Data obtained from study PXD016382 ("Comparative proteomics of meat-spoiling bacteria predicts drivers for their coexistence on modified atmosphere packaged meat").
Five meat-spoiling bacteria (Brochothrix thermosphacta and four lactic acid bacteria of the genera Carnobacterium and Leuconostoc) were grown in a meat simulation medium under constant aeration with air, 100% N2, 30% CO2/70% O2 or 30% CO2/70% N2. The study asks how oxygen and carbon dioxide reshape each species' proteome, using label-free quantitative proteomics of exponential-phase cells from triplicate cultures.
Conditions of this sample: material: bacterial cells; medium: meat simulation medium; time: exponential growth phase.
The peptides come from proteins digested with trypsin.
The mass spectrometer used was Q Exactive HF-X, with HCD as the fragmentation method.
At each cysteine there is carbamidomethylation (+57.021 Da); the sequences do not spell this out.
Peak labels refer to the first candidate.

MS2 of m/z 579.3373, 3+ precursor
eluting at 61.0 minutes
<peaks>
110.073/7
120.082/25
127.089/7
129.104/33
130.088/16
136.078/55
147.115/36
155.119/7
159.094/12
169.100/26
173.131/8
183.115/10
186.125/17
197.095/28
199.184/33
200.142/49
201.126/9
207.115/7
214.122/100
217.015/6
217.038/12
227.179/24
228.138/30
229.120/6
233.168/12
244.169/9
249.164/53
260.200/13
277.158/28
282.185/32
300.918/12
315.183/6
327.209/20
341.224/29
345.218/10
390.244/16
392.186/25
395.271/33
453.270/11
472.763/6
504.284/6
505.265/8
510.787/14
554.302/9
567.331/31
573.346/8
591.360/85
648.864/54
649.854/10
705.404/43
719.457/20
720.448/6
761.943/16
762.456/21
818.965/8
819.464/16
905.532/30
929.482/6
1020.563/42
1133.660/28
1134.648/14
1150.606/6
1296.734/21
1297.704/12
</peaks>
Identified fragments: {"y1 +K": 147.115, "y2 +L": 260.200, "y5 +PSF": 591.360, "y6 +K": 719.457, "y7 +W": 905.532, "y7^2+": 453.270, "y8 +D": 1020.563, "y8^2+": 510.787, "y9 +L": 1133.660, "y9^2+": 567.331, "y10 +Y": 1296.734, "y10^2+": 648.864, "y11^2+ +L": 705.404, "y12^2+ +L": 761.943, "y13^2+ +N": 818.965, "b2 +VN": 214.122, "b3 +L": 327.209, "y1-18": 129.104, "y1-17": 130.088, "y3-17": 390.244, "y5-18": 573.346, "b2-17": 197.095, "a2": 186.125, "int(LL-28)": 199.184, "int(NL-28)": 200.142, "int(LD-28)": 201.126, "int(LL)": 227.179, "int(NL)": 228.138, "int(LD)": 229.120, "int(LY-28)": 249.164, "int(LY)": 277.158, "int(WK)": 315.183, "int(NLL)": 341.224, "int(YLD)": 392.186, "F immonium": 120.082, "Y immonium": 136.078, "W immonium": 159.094}
Matches:
1. VNLLYLDWKPSFLK (confidence 0.99)
Formula: C86H130N18O20 | Calculated mass: 1734.9709 Da | Share of listed intensity explained: 77% | Measured neutral mass: 1734.990 Da